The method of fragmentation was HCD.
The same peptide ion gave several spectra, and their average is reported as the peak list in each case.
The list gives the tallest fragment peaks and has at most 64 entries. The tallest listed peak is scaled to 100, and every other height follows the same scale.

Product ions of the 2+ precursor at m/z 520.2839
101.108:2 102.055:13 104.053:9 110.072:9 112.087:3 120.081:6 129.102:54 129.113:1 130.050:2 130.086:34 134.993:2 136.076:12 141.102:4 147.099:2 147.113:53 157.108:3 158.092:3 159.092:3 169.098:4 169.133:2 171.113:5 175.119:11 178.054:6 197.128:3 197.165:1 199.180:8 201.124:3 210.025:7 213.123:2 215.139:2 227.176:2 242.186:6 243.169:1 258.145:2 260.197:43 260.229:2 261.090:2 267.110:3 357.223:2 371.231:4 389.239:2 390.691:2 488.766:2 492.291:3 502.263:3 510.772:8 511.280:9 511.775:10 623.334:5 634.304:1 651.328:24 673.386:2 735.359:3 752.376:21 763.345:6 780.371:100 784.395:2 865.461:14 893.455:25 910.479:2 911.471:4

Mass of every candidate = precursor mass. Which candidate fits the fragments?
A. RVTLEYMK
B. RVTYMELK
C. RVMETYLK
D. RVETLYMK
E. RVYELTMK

B = RVTYMELK.

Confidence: high
Labelled peaks: 101.108 imm(K) | 102.055 imm(E) | 104.053 imm(M) | 112.087 imm(R-NH3) | 129.102 y1-H2O | 129.113 a1 | 130.086 y1-NH3 | 136.076 imm(Y) | 147.113 y1 | 201.124 internal-VT | 242.186 y2-H2O | 243.169 y2-NH3 | 260.197 y2 | 261.090 internal-ME | 357.223 b3 | 371.231 y3-H2O | 389.239 y3 | 390.691 b6++ | 502.263 y4-H2O | 511.280 precursor-H2O++ | 511.775 precursor-NH3++ | 623.334 a5 | 634.304 b5-NH3 | 651.328 b5 | 752.376 a6 | 763.345 b6-NH3 | 780.371 b6 | 784.395 y6 | 865.461 a7 | 893.455 b7